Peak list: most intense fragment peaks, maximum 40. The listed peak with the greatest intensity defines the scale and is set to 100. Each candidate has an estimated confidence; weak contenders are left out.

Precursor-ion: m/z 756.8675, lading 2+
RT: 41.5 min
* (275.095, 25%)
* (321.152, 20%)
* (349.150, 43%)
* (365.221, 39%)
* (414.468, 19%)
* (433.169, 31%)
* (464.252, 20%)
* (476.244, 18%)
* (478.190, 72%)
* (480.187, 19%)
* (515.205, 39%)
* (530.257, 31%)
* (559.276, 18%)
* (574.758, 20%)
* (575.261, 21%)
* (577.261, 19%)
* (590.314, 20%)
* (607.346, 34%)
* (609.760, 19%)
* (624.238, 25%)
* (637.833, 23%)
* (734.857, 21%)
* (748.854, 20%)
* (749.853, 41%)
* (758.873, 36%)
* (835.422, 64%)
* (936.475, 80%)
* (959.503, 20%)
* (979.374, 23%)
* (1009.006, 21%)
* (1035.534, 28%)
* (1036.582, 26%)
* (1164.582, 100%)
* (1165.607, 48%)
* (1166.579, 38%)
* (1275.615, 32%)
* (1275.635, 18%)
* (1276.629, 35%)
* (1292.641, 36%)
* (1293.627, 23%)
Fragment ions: 365.221 = y3 | 607.346 = y5 | 835.422 = y7 | 936.475 = y8 | 1035.534 = y9 | 1164.582 = y10 | 1292.641 = y11 | 349.150 = b2 | 478.190 = b3 | 577.261 = b4 | 476.244 = y4-H2O | 590.314 = y5-NH3 | 1275.615 = y11-NH3 | 637.833 = y11-H2O++ | 321.152 = a2 | 1276.629 = y11-NH3 isotope
Best candidate: (cam)-YQEVTNNLEFAK [good]
Modifications: carbamidomethylation on the N-terminus
Molecular formula: C67H101N17O23
Calculated mass: 1511.7256 Da
Precursor mass error: -3.4 ppm
Bonds covered: 7 of 11
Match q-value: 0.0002
Protein's organism: Homo sapiens
Order not shown by the fragments: L8-E9, F10-K12

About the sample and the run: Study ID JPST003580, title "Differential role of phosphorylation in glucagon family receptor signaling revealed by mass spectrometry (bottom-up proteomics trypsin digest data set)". Origin (species): Homo sapiens. Recorded for this sample: strain: FreeStyle 293-F; material: cells; treatment: biotinylated GCGR agonist; dose: 1 µM; time: 10 min. The proteins underwent trypsin digestion.